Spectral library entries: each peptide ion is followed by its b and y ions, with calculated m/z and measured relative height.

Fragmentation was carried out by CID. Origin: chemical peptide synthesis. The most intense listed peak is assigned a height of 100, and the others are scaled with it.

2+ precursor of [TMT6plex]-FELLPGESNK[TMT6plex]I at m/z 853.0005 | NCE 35
377.239=6 <b1+>;489.360=3 <y2+>;506.281=28 <b2+>;603.403=2 <y3+>;
619.365=49 <b3+>;664.885=1 <y10++>;690.435=11 <y4+>;732.449=63 <b4+>;
787.453=14 <b10++>;819.477=3 <y5+>;829.502=2 <b5+>;876.499=5 <y6+>;
886.524=1 <b6+>;973.552=100 <y7+>;1015.566=5 <b7+>;1086.636=14 <y8+>;
1199.720=9 <y9+>;1216.641=2 <b9+>;1328.762=5 <y10+>

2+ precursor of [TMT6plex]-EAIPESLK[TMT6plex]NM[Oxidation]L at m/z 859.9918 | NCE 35
359.213=23 <b1+>;430.250=54 <b2+>;543.334=92 <b3+>;663.905=15 <b8++>;
720.927=15 <b9++>;769.429=15 <b5+>;794.444=15 <b10++>;950.554=8 <y6+>;
1176.650=100 <y8+>

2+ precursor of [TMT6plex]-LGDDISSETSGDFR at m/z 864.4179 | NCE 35
322.187=65 <y2+>;343.254=6 <b1+>;400.276=2 <b2+>;449.699=2 <y8++>;
493.215=1 <y9++>;515.303=42 <b3+>;549.757=1 <y10++>;581.268=2 <y5+>;
607.270=1 <y11++>;630.330=64 <b4+>;664.784=7 <y12++>;682.315=16 <y6+>;
693.294=3 <y13++>;743.414=11 <b5+>;811.358=10 <y7+>;830.446=11 <b6+>;
898.390=6 <y8+>;917.478=5 <b7+>;985.422=10 <y9+>;1046.520=19 <b8+>;
1098.506=46 <y10+>;1147.568=5 <b9+>;1213.533=34 <y11+>;1234.600=2 <b10+>;
1291.621=3 <b11+>;1328.560=2 <y12+>;1385.582=10 <y13+>;1406.648=100 <b12+>;
1553.717=9 <b13+>

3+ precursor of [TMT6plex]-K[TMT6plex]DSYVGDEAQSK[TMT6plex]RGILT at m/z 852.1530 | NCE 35
351.731=13 <b2++>;395.247=5 <b3++>;458.811=3 <y6++>;476.779=10 <b4++>;
502.327=5 <y7++>;526.313=11 <b5++>;554.824=8 <b6++>;559.356=8 <y5+>;
566.356=3 <y8++>;587.428=16 <b1+>;601.875=50 <y9++>;612.337=53 <b7++>;
666.396=98 <y10++>;676.859=26 <b8++>;702.455=77 <b2+>;712.377=23 <b9++>;
723.909=6 <y11++>;752.420=13 <y12++>;776.406=18 <b10++>;789.487=13 <b3+>;
801.954=29 <y13++>;819.922=39 <b11++>;883.486=6 <y14++>;916.614=2 <y6+>;
927.002=100 <y15++>;952.550=10 <b4+>;984.515=23 <y16++>;998.551=16 <b12++>;
1003.646=8 <y7+>;1051.619=8 <b5+>;1076.602=3 <b13++>;1105.113=5 <b14++>;
1108.640=5 <b6+>;1131.705=13 <y8+>;1161.655=5 <b15++>;1202.742=10 <y9+>;
1223.667=90 <b7+>;1331.784=11 <y10+>;1352.710=13 <b8+>;1423.747=2 <b9+>;
1503.833=5 <y12+>;1551.806=2 <b10+>;1852.997=3 <y15+>

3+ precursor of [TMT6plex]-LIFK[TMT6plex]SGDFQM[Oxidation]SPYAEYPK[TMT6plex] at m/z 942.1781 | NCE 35
343.254=15 <b1+>;376.276=36 <y1+>;418.739=1 <y5++>;456.338=8 <b2+>;
473.328=90 <y2+>;480.836=10 <b4++>;524.352=5 <b5++>;548.797=8 <y7++>;
552.863=4 <b6++>;592.313=4 <y8++>;603.407=7 <b3+>;610.376=100 <b7++>;
636.392=42 <y3+>;665.831=3 <y9++>;683.910=12 <b8++>;729.860=8 <y10++>;
747.940=55 <b9++>;765.434=33 <y4+>;803.395=7 <y11++>;821.457=38 <b10++>;
836.472=34 <y5+>;860.908=5 <y12++>;864.973=75 <b11++>;889.419=12 <y13++>;
913.500=41 <b12++>;960.665=8 <b4+>;995.031=34 <b13++>;999.535=14 <y6+>;
1030.550=38 <b14++>;1047.697=5 <b5+>;1095.071=70 <b15++>;1096.588=78 <y7+>;
1104.718=7 <b6+>;1111.564=8 <y15++>;1176.603=48 <b16++>;1183.620=25 <y8+>;
1185.098=16 <y16++>;1219.745=15 <b7+>;1225.129=7 <b17++>;1241.640=15 <y17++>;
1330.655=5 <y9+>;1366.813=8 <b8+>;1494.872=8 <b9+>;1605.782=14 <y11+>;
1641.907=3 <b10+>;1728.939=11 <b11+>

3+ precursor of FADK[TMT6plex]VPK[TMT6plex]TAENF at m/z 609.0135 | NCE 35
219.113=8 <b2+>;280.129=12 <y2+>;334.140=8 <b3+>;346.202=32 <b4++>;
395.737=44 <b5++>;409.172=10 <y3+>;444.263=10 <b6++>;469.761=3 <y6++>;
480.209=6 <y4+>;518.287=100 <y7++>;567.821=16 <y8++>;581.257=28 <y5+>;
622.892=55 <b7++>;673.416=24 <b8++>;691.398=15 <b4+>;708.934=70 <b9++>;
746.450=6 <y9++>;773.456=87 <b10++>;790.466=68 <b5+>;803.964=15 <y10++>;
830.477=12 <b11++>;839.482=3 <y11++>;887.519=2 <b6+>;938.514=2 <y6+>;
1035.567=100 <y7+>;1134.636=1 <y8+>

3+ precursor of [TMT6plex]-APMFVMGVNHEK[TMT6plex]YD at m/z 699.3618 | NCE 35
301.207=21 <b1+>;398.260=2 <b2+>;460.737=36 <y5++>;517.759=34 <y6++>;
529.301=23 <b3+>;567.293=9 <y7++>;595.804=40 <y8++>;654.366=89 <y3+>;
657.338=47 <b10++>;661.324=43 <y9++>;676.369=72 <b4+>;710.858=6 <y10++>;
721.860=49 <b11++>;775.437=87 <b5+>;783.409=100 <y4+>;784.392=47 <y11++>;
898.439=60 <y13++>;900.489=9 <b12++>;906.478=36 <b6+>;920.468=55 <y5+>;
963.499=66 <b7+>;1034.510=47 <y6+>;1062.568=36 <b8+>;1133.579=4 <y7+>;
1176.611=32 <b9+>;1190.600=15 <y8+>;1321.641=4 <y9+>

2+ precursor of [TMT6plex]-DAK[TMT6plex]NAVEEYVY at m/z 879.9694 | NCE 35
345.197=3 <b1+>;444.213=1 <y3+>;479.790=4 <b5++>;529.324=7 <b6++>;
593.845=15 <b7++>;658.367=38 <b8++>;739.898=100 <b9++>;773.492=1 <b3+>;
789.432=76 <b10++>;958.572=2 <b5+>;1057.641=4 <b6+>;1186.683=2 <b7+>;
1315.726=2 <b8+>;1414.742=3 <y10+>

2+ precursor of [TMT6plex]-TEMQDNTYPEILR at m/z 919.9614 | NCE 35
288.203=2 <y2+>;331.218=8 <b1+>;401.287=11 <y3+>;460.260=21 <b2+>;
591.301=13 <b3+>;627.382=28 <y5+>;719.360=11 <b4+>;754.856=1 <y12++>;
790.446=10 <y6+>;834.386=100 <b5+>;891.493=11 <y7+>;948.429=6 <b6+>;
1005.536=100 <y8+>;1049.477=13 <b7+>;1120.563=11 <y9+>;1212.540=34 <b8+>;
1248.622=12 <y10+>;1309.593=38 <b9+>;1379.662=14 <y11+>;1438.636=10 <b10+>;
1508.705=9 <y12+>;1551.720=4 <b11+>;1664.804=13 <b12+>

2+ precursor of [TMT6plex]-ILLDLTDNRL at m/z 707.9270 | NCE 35
288.203=1 <y2+>;343.254=16 <b1+>;402.246=79 <y3+>;456.338=15 <b2+>;
517.273=2 <y4+>;569.422=13 <b3+>;618.321=9 <y5+>;642.380=30 <b9++>;
684.449=91 <b4+>;731.405=69 <y6+>;797.533=10 <b5+>;846.432=12 <y7+>;
898.581=7 <b6+>;959.516=13 <y8+>;1013.608=100 <b7+>;1072.600=24 <y9+>;
1127.651=2 <b8+>

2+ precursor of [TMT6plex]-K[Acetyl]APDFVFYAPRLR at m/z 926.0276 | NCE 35
400.276=43 <b1+>;444.304=1 <y3+>;465.268=2 <b6++>;471.313=34 <b2+>;
538.803=1 <b7++>;541.357=6 <y4+>;568.366=2 <b3+>;584.835=9 <y9++>;
612.394=5 <y5+>;620.334=2 <b8++>;655.853=1 <b9++>;683.393=100 <b4+>;
690.875=2 <y11++>;726.393=9 <y12++>;775.457=6 <y6+>;782.430=11 <b11++>;
830.461=14 <b5+>;838.972=13 <b12++>;929.529=8 <b6+>;1021.594=8 <y8+>;
1076.598=10 <b7+>;1168.663=83 <y9+>;1239.661=11 <b8+>;1283.690=2 <y10+>;
1310.698=14 <b9+>;1380.742=15 <y11+>;1451.779=8 <y12+>;1563.852=2 <b11+>;
1676.936=10 <b12+>

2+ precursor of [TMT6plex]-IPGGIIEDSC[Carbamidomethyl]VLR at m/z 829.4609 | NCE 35
343.254=25 <b1+>;634.334=28 <y5+>;658.337=7 <y12++>;667.434=3 <b5+>;
749.361=6 <y6+>;780.518=3 <b6+>;878.404=3 <y7+>;909.561=3 <b7+>;
991.488=5 <y8+>;1024.588=20 <b8+>;1104.572=1 <y9+>;1161.593=2 <y10+>;
1218.615=2 <y11+>;1315.667=100 <y12+>;1370.719=1 <b11+>;1483.803=2 <b12+>